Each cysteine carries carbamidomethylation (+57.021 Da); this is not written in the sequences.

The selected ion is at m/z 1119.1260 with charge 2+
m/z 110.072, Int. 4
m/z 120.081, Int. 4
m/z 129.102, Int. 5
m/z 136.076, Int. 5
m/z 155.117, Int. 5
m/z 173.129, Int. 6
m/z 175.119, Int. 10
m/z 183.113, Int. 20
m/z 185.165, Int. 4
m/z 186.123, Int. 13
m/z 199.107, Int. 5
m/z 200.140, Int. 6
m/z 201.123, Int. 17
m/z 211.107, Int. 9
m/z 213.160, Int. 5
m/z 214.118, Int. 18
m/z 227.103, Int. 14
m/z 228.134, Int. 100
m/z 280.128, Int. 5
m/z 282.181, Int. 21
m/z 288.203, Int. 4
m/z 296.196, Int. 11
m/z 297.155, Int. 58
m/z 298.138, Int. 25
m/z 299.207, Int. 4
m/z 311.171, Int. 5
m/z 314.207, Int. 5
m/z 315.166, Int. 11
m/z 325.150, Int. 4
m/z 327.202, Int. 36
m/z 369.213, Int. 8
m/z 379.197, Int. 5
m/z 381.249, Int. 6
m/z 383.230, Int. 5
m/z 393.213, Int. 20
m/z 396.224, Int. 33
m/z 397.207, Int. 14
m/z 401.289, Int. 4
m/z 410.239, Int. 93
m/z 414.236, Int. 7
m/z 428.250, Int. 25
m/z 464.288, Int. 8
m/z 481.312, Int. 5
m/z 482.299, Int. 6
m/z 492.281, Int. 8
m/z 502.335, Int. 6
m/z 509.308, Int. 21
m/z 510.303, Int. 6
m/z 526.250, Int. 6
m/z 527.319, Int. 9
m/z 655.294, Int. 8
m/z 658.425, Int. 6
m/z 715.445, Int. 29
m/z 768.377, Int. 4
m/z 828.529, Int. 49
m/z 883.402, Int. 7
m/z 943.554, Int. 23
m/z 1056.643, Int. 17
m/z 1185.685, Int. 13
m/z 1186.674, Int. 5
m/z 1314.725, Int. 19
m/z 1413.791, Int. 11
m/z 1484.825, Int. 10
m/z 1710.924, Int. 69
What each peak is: 175.119 y1 +R, 288.203 y2 +I, 401.289 y3 +L, 502.335 y4 +T, 658.425 y6 +GV, 715.445 y7 +G, 828.529 y8 +I, 943.554 y9 +D, 1056.643 y10 +I, 1185.685 y11 +E, 1314.725 y12 +E, 1413.791 y13 +V, 1484.825 y14 +A, 1710.924 y16 +PE, 228.134 b2 +IN, 327.202 b3 +V, 428.250 b4 +T, 527.319 b5 +V, 211.107 b2-NH3, 410.239 b4-H2O, 509.308 b5-H2O, 200.140 a2, 299.207 a3, 173.129 VT-CO internal, 183.113 VT-H2O internal, 186.123 NV-CO internal, 199.107 PE-CO internal, 201.123 VT internal, 214.118 NV internal, 227.103 PE internal, 280.128 PEA-H2O internal, 296.196 VTL-H2O internal, 297.155 NVT-H2O internal, 298.138 PEA internal, 314.207 VTL internal, 315.166 NVT internal, 397.207 VPEA internal, 414.236 NVTV internal, 526.250 PEAVE internal, 655.294 PEAVEE internal
Peptide: INVTVPEAVEEIDIGGVTLIR
Match confidence: almost certain, 99%
Chemical formula: C99H169N25O33; Calculated mass: 2236.2315 Da; Matched intensity: 81%; Bond coverage: 17 of 20; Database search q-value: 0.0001; Taxon: Neurospora crassa

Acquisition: Source species: Neurospora crassa. Conditions of this sample: strain: FGSC 2489; genotype: wild type; medium: Vogel's salts, pre-grown on 2% sucrose; treatment: glucomannodextrins; dose: 2 mM; time: 2 minute. The peptides result from digestion with trypsin. Source instrument: Q Exactive.